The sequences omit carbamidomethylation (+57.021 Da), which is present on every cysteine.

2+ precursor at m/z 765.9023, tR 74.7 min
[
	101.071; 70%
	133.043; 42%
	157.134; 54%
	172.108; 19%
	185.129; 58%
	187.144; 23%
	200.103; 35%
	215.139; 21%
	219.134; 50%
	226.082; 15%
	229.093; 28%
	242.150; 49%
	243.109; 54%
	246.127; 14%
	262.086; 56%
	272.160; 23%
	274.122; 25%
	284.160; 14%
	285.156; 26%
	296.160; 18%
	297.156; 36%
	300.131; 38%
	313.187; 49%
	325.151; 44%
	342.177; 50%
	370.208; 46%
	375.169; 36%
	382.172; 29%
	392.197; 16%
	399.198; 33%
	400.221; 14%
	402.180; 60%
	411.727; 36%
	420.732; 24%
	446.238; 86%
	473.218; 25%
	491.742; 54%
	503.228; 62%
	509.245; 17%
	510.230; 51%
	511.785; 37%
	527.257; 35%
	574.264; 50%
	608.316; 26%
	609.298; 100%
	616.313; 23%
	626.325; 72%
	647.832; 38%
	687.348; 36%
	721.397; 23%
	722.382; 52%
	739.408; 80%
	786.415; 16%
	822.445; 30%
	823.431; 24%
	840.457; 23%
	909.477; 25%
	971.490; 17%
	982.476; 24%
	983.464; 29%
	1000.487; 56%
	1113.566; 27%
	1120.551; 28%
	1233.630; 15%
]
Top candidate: QNVGQVITCLQALS (near certain)
Modifications: only the fixed ones
Monoisotopic mass: 1529.7872 Da
Precursor mass error: +1.9 ppm
Share of listed intensity explained: 72%
Protein: Myophilin-like isoform X1 (LOC116302598, A0A6P8IMJ4)
Position in protein: 120-133
Observed mass: 1529.790 Da
Specificity: one end was not made by the enzyme
Fragment assignments: 609.298 is b6-NH3, 739.408 is b7, 626.325 is b6, 101.071 is a1, 503.228 is int(TCLQ), 402.180 is int(CLQ), 185.129 is int(AL), 1000.487 is b9, 262.086 is int(TC), 243.109 is b2, 157.134 is int(AL-CO), 722.382 is b7-NH3, 510.230 is b5-NH3, 219.134 is y2, 342.177 is b3, 242.150 is int(LQ), 313.187 is int(LQA), 325.151 is b3-NH3, 133.043 is imm(C(cam)), 375.169 is int(ITC), 200.103 is int(QA), 527.257 is b5, 399.198 is b4, 822.445 is b8-H2O, 382.172 is b4-NH3, 983.464 is b9-NH3, 1113.566 is b10, 608.316 is b6-H2O, 285.156 is int(VGQ), 274.122 is int(CL), 473.218 is int(CLQA), 982.476 is b9-H2O, 823.431 is b8-NH3, 721.397 is b7-H2O, 272.160 is y3-H2O, 187.144 is int(IT-CO), 840.457 is b8, 215.139 is int(IT), 172.108 is int(QA-CO), 509.245 is b5-H2O, 226.082 is b2-NH3, 400.221 is y4-H2O, 246.127 is int(CL-CO)

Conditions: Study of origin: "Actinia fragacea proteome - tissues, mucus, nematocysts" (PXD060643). The analysed material came from Actinia fragacea. Conditions of this sample: extract: SDT buffer protein extract, trypsin digest. Proteins were cut into peptides with trypsin. Instrument and fragmentation method: Q Exactive HF, HCD.